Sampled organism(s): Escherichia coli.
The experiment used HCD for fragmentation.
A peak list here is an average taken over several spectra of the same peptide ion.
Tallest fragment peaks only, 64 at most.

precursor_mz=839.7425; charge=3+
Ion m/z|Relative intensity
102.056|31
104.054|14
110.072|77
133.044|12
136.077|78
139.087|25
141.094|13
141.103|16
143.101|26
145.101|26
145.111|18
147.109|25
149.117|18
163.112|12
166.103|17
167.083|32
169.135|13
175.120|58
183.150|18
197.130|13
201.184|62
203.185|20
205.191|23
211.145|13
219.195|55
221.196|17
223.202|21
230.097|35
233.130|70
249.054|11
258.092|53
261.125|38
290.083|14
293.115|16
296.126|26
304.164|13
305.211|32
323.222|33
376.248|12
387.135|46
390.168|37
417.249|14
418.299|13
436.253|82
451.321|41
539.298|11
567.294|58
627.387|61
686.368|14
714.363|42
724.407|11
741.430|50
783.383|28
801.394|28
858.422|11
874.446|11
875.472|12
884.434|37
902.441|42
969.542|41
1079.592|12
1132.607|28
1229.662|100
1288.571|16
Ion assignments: 102.056 = imm. E, 104.054 = imm. M, 133.044 = imm. C(cam), 136.077 = imm. Y, 175.120 = y1+, 183.150 = internal-PI-CO, 211.145 = internal-PI, 230.097 = internal-PC(cam)-CO, 233.130 = internal-PY-CO, 258.092 = internal-PC(cam), 261.125 = internal-PY, 290.083 = internal-C(cam)E, 293.115 = internal-YE, 304.164 = y2+, 305.211 = whole tag, 387.135 = internal-PC(cam)E, 390.168 = internal-EPY, 417.249 = y3+, 436.253 = b1+, 539.298 = a2+, 567.294 = b2+, 627.387 = y5+, 686.368 = a3+, 714.363 = b3+, 724.407 = y6-NH3+, 741.430 = y6+, 783.383 = b4-H2O+, 801.394 = b4+, 874.446 = a5+, 884.434 = b5-H2O+, 902.441 = b5+, 969.542 = y8+, 1132.607 = y9+, 1229.662 = y10+, 1288.571 = b8+
Candidate peptides: {"(itraq8)-MMFSTPC(cam)EPYEVNPILER": 0.99}
PTMs: an iTRAQ 8-plex tag on the N-terminus and carbamidomethylation on C7; Elemental formula: C104[13C]7H173N26[15N]O33S3; Calculated mass: 2516.2056 Da; Share of listed intensity explained: 64%; Bonds covered: 13 of 17; Protein match: Citrate synthase (gltA, P0ABH7); Protein's organism: Escherichia coli